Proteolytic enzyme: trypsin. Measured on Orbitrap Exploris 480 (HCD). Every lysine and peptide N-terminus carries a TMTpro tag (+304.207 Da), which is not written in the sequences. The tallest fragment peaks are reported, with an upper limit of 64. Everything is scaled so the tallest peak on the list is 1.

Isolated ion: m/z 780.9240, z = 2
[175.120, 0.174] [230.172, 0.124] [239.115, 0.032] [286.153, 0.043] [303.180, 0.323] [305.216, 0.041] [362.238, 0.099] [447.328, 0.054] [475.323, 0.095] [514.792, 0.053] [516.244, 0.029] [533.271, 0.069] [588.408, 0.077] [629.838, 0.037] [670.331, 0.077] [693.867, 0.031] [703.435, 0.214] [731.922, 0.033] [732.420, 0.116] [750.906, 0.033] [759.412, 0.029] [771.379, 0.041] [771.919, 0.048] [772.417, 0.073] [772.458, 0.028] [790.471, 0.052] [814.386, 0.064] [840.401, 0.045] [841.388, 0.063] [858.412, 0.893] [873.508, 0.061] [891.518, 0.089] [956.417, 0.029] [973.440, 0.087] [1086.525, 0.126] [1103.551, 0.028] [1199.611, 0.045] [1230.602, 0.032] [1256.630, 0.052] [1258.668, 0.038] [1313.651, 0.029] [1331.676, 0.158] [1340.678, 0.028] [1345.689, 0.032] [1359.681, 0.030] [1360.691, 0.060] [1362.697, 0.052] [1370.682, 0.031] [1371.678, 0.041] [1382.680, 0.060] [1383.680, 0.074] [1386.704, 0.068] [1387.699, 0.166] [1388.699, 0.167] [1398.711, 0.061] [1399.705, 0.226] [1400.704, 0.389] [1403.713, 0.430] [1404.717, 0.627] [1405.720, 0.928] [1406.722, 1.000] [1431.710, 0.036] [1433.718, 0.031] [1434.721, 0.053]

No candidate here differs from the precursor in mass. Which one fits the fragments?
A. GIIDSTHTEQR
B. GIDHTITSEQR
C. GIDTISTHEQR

Which one? A, GIIDSTHTEQR. b and y ions matched in the spectrum: 19 for A, 10 for B and 12 for C.

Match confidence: 0.99
What each peak is:
y1 175.120
y2-NH3 286.153
y2 303.180
whole tag 305.216
b1 362.238
a2 447.328
b2 475.323
b7^2 514.792
y4-NH3 516.244
y4 533.271
b3 588.408
b9^2 629.838
y5 670.331
b10^2 693.867
b4 703.435
y6 771.379
precursor-H2O^2 771.919
precursor-NH3^2 772.417
b5-H2O 772.458
b5 790.471
y7-H2O 840.401
y7-NH3 841.388
y7 858.412
b6-H2O 873.508
b6 891.518
y8-NH3 956.417
y8 973.440
y9 1086.525
y10 1199.611
b9 1258.668